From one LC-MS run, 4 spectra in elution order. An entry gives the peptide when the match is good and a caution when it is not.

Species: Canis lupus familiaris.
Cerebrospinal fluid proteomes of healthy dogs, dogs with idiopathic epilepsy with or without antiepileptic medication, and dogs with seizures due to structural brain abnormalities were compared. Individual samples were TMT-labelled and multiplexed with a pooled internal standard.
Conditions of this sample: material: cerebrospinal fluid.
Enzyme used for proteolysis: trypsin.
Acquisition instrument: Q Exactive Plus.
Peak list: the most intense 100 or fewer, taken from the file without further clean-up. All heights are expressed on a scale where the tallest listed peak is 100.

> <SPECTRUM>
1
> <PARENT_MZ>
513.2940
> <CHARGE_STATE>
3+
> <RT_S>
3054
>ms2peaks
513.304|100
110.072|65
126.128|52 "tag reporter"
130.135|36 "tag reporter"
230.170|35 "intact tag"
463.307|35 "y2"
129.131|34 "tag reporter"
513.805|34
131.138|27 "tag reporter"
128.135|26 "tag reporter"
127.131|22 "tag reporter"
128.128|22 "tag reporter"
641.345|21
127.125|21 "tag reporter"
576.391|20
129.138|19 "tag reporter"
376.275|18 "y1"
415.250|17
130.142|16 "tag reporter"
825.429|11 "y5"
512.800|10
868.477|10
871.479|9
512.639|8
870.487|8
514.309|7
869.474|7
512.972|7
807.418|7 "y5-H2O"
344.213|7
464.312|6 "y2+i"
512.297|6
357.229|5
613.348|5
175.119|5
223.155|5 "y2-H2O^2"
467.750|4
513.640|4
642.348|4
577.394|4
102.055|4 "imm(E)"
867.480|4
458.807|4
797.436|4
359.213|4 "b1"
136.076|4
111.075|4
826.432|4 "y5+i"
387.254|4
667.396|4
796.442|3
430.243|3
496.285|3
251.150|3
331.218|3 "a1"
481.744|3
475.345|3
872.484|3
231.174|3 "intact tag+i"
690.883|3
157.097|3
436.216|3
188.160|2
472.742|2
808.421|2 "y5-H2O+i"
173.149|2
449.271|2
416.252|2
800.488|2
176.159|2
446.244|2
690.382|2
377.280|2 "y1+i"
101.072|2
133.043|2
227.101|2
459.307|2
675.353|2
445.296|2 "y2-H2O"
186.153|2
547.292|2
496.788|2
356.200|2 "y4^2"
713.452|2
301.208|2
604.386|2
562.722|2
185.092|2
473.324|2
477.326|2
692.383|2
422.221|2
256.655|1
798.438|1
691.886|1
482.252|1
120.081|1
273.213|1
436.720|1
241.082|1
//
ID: [TMT6plex]-EGLIANTM[Oxidation]SK[TMT6plex] [0.40]

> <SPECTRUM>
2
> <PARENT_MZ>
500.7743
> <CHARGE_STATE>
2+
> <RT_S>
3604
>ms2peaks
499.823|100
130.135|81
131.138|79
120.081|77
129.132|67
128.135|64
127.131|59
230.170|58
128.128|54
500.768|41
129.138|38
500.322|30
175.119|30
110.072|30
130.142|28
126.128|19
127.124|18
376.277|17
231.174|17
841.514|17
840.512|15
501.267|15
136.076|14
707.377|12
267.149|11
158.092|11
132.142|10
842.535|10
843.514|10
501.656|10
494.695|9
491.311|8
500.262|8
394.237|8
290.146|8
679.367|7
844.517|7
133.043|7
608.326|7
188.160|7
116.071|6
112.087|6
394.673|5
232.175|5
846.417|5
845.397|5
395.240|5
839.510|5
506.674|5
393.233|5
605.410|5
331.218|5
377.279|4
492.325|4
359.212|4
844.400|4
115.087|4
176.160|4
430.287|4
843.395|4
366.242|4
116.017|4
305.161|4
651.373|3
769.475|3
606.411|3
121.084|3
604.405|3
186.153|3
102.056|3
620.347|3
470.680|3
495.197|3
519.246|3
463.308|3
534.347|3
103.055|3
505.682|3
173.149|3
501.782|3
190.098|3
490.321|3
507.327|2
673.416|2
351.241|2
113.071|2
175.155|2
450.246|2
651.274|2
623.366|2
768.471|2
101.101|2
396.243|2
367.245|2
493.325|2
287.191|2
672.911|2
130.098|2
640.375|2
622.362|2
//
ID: not identified

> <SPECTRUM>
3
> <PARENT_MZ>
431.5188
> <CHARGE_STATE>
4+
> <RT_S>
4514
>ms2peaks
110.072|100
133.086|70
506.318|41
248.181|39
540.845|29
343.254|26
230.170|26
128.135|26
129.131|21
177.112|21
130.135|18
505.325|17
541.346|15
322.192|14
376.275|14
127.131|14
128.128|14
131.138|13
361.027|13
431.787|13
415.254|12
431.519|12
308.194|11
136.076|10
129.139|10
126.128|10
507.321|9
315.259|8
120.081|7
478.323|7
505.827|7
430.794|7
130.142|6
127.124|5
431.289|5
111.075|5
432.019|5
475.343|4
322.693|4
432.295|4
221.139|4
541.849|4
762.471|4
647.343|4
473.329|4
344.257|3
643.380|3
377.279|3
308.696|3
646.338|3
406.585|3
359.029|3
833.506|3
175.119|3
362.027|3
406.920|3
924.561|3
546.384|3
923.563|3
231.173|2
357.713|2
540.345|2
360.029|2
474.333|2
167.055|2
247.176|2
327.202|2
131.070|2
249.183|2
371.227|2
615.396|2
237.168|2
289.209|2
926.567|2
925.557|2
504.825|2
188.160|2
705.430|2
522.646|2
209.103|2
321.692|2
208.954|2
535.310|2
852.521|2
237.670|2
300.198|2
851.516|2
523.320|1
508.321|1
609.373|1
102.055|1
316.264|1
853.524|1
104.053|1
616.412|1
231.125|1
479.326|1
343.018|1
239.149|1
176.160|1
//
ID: no reliable match

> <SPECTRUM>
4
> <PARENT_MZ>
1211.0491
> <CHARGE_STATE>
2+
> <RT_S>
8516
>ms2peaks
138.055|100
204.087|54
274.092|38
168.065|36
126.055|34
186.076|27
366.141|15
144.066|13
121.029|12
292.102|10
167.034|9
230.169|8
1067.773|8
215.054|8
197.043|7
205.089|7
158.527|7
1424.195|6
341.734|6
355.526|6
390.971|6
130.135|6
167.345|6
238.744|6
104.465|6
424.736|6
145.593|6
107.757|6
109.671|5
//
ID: unknown